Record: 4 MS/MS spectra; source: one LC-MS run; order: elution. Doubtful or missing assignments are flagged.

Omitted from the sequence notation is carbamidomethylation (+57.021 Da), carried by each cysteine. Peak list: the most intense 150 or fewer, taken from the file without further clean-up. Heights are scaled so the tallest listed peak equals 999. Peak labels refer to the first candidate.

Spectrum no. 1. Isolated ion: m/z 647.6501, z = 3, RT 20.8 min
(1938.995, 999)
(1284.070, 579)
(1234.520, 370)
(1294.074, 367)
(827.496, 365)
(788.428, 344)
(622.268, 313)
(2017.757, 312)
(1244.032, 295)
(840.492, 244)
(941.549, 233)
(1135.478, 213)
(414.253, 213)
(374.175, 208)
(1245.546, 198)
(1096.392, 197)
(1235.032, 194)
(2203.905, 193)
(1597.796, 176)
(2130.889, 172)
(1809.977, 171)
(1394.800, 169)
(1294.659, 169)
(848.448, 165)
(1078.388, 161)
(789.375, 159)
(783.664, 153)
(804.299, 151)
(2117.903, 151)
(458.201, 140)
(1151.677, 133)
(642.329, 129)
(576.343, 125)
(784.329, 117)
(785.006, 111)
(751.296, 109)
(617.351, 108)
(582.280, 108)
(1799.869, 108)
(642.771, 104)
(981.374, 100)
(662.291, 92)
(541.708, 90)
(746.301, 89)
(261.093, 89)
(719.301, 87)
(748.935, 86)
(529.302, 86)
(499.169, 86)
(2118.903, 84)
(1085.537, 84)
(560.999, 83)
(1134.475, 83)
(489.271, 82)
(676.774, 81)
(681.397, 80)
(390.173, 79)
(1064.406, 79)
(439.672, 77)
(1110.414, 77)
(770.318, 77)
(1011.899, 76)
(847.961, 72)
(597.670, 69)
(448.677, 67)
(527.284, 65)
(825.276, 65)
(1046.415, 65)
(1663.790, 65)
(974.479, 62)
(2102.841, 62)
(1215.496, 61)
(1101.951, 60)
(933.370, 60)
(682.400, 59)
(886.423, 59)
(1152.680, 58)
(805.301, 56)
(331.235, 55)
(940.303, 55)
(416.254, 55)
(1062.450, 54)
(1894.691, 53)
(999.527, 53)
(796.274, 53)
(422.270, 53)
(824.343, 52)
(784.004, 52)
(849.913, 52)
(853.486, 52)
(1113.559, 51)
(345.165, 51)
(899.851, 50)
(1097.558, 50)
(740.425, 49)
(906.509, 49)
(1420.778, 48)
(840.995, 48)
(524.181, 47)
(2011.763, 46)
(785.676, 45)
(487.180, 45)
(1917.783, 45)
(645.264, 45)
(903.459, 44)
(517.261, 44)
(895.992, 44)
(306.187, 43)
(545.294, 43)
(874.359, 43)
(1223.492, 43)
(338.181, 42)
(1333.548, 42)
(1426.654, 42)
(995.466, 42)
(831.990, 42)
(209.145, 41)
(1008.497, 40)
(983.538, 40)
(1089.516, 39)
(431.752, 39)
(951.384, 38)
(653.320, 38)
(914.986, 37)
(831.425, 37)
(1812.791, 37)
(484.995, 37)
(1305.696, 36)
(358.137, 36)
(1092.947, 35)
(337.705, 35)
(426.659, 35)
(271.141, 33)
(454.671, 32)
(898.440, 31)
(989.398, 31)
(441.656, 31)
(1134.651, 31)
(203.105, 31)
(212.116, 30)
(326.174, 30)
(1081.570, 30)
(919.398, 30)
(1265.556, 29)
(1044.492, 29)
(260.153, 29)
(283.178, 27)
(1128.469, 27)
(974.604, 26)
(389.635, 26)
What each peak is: nothing assigned
Peptide candidates: not identified
Precursor neutral mass: 1939.928 Da
Some peaks fit a peptide that may have been co-isolated: MEIATKDPLNPIKQDVK (3+, m/z 647.36): b3 374.18, y7 827.50, b10 1113.56, y10 1151.68, y12 1394.80

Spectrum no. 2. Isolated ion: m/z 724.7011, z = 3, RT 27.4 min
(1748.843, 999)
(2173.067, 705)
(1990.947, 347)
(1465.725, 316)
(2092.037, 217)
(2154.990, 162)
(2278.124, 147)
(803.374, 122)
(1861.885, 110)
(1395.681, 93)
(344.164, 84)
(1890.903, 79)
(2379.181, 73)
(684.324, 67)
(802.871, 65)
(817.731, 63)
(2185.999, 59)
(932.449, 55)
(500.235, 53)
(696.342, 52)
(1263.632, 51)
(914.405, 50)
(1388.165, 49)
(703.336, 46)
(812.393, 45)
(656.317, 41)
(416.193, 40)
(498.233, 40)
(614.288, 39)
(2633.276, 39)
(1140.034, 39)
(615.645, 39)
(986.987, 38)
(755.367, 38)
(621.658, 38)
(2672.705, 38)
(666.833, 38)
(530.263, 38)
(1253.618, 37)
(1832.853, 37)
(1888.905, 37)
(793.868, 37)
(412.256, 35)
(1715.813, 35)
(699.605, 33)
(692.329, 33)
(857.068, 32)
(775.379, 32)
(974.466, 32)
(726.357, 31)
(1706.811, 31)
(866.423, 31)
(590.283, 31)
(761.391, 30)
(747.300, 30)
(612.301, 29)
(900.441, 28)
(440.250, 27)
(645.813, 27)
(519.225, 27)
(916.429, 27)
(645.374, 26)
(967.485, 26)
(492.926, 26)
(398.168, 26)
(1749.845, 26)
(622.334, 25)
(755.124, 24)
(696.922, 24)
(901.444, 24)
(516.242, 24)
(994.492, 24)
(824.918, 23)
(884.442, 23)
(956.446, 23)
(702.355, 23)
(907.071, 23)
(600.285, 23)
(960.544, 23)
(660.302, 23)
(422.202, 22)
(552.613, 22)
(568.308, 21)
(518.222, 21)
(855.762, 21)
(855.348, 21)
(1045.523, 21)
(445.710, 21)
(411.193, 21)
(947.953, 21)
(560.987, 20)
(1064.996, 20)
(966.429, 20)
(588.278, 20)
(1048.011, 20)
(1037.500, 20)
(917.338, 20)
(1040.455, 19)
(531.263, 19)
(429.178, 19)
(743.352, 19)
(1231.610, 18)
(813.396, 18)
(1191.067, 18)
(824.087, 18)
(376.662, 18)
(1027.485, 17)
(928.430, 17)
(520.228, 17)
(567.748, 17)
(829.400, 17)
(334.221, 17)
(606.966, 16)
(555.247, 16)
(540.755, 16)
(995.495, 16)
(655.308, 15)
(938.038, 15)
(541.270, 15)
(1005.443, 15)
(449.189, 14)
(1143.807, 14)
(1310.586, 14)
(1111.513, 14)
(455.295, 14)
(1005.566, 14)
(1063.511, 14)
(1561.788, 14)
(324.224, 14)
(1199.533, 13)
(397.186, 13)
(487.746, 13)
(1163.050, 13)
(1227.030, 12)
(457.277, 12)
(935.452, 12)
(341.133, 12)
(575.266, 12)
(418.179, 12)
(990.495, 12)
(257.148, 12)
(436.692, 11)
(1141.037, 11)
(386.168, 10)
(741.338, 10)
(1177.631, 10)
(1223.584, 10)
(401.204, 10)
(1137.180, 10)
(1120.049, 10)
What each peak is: nothing assigned
Peptide candidates: none found
Precursor neutral mass: 2171.081 Da

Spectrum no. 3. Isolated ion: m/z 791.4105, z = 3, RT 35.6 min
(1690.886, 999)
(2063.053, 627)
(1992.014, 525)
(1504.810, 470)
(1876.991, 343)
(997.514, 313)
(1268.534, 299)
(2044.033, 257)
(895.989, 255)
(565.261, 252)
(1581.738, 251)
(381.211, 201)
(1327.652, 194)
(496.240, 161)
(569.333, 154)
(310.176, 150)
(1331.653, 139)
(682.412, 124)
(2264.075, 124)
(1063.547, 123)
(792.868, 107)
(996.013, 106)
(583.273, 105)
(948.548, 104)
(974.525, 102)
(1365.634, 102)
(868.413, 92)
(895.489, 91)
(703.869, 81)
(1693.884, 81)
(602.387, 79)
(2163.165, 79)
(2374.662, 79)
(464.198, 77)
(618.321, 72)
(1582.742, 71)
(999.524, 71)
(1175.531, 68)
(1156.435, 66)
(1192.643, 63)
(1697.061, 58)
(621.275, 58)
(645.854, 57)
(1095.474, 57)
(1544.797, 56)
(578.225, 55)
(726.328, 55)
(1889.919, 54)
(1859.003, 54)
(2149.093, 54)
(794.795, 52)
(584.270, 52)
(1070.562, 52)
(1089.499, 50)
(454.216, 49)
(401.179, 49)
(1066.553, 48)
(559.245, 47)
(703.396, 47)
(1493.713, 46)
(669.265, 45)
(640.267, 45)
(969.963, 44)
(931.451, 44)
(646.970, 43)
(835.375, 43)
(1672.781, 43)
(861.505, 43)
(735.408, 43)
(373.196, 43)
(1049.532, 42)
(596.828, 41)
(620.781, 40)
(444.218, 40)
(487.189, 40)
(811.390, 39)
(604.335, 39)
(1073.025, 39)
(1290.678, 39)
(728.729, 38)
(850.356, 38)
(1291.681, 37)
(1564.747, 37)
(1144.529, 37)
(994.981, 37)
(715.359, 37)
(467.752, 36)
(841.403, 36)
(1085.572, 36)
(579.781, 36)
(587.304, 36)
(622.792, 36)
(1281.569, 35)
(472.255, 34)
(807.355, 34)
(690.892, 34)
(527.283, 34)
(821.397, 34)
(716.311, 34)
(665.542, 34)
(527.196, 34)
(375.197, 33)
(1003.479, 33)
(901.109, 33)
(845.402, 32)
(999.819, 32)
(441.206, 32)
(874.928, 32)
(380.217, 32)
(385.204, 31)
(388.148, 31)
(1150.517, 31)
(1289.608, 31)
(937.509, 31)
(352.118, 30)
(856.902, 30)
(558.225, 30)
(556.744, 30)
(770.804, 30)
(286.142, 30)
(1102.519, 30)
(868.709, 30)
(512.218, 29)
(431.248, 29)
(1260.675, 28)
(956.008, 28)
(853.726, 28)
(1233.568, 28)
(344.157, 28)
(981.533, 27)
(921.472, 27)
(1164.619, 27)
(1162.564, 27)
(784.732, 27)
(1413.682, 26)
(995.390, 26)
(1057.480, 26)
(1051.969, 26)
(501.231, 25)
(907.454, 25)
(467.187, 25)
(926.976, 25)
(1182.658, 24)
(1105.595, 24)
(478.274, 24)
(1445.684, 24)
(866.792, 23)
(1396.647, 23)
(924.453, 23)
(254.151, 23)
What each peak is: nothing assigned
Peptide candidates: unidentified
Precursor neutral mass: 2371.210 Da

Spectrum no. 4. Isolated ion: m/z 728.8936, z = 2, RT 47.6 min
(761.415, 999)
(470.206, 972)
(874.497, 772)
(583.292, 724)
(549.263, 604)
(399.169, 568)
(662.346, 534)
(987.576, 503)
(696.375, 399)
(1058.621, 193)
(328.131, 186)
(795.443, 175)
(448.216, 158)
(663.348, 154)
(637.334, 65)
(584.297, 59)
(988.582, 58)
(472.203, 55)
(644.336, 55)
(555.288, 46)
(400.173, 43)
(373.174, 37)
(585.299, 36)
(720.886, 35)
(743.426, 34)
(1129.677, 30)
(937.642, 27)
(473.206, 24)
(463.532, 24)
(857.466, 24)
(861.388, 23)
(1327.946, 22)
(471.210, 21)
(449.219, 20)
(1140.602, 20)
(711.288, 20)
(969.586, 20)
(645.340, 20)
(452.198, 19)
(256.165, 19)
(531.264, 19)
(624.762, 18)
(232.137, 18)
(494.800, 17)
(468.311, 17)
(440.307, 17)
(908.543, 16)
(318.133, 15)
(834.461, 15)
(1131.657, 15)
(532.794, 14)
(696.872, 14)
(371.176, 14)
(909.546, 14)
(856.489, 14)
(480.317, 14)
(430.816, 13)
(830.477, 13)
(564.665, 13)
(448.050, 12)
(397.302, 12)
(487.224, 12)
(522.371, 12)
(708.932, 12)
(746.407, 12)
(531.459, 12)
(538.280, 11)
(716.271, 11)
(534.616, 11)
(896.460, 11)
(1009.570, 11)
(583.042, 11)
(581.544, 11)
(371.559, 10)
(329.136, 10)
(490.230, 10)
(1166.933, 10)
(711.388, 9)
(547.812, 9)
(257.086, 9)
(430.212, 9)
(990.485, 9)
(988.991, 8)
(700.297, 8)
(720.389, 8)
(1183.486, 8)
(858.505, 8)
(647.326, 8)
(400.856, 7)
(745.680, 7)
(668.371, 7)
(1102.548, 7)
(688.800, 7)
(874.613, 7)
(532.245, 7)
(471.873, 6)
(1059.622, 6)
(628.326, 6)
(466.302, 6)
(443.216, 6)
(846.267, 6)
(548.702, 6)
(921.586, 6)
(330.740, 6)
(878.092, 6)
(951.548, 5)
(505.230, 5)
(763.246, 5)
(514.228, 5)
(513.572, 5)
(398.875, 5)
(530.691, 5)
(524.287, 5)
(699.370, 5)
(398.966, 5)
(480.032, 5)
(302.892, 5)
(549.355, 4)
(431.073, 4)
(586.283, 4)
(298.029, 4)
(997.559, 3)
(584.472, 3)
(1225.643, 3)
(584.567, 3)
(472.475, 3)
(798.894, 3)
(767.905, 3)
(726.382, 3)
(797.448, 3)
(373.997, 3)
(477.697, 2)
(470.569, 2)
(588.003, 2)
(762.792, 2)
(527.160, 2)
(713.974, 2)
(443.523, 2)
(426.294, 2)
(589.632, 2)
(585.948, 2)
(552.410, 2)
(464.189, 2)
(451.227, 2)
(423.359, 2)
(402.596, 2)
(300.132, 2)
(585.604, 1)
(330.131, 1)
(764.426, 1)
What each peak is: nothing assigned
Peptide candidates: no reliable match
Precursor neutral mass: 1455.773 Da

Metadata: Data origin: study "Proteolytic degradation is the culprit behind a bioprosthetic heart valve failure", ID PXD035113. Source species: Homo sapiens. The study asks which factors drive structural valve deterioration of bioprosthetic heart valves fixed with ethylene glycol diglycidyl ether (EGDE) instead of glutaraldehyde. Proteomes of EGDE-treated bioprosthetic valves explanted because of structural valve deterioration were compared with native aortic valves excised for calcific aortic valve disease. Digestion of the proteins employed trypsin. Data were collected on maXis.